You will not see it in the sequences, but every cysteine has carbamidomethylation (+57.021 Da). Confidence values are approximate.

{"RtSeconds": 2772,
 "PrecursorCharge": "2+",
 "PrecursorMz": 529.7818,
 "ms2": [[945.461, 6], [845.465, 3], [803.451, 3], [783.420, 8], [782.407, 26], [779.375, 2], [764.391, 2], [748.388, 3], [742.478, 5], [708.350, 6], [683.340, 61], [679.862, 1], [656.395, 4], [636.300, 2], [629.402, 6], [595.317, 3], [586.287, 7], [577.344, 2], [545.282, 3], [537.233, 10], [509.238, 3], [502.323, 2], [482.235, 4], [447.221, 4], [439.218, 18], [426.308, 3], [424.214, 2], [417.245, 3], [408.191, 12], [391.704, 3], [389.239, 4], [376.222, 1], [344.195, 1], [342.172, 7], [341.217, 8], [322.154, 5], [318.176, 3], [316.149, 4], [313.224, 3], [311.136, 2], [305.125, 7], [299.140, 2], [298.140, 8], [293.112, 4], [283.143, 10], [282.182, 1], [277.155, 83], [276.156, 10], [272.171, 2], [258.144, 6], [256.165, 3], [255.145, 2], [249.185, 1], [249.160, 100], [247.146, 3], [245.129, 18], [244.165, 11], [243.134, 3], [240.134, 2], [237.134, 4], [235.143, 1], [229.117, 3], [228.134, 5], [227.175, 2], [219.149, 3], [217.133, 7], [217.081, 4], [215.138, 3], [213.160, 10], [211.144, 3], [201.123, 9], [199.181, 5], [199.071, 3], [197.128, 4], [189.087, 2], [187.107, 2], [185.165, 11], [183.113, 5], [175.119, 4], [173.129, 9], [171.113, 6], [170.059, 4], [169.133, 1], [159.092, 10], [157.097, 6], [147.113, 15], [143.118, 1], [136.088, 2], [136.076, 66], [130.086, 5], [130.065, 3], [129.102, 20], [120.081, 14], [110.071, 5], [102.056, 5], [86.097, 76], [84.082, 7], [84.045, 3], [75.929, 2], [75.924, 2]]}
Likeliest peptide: LYVPFYEK (0.99)
PTMs: none
Theoretical neutral mass: 1057.5484 Da
Error: +0.6 ppm
Explained intensity: 69%
Protein: Nucleosome assembly protein 1-like 1 (PSYICH_LOCUS3152, A0A9P0G8K8)
Protein positions: 92-99
Organism: Psylliodes chrysocephalus
Precursor neutral mass: 1057.549 Da
Stretches of unproven order: none
Fragment matches:
ion	m/z
y1	147.113
y2	276.156
y3	439.218
y4	586.287
y5	683.340
y5^2+	342.172
y6	782.407
y6^2+	391.704
y7	945.461
b2	277.155
b3	376.222
y1-H2O	129.102
y1-NH3	130.086
y2-H2O	258.144
y6-H2O	764.391
a2	249.160
internal-VP-CO	169.133
internal-VP	197.128
internal-PF-CO	217.133
internal-PF	245.129
internal-FY-CO	283.143
internal-YE	293.112
internal-FY	311.136
internal-VPF	344.195
internal-PFY	408.191
internal-PFYE	537.233
imm(E-H2O)	84.045
imm(K-NH3)	84.082
imm(L/I)	86.097
imm(E)	102.056
imm(F)	120.081
imm(Y)	136.076

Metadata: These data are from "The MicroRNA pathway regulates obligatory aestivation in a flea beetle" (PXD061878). Derived from Psylliodes chrysocephalus. Conditions of this sample: material: whole body, adult females (pool of 4). Proteolysis was carried out with trypsin. The measurements used Q Exactive as the mass spectrometer and HCD for fragmentation.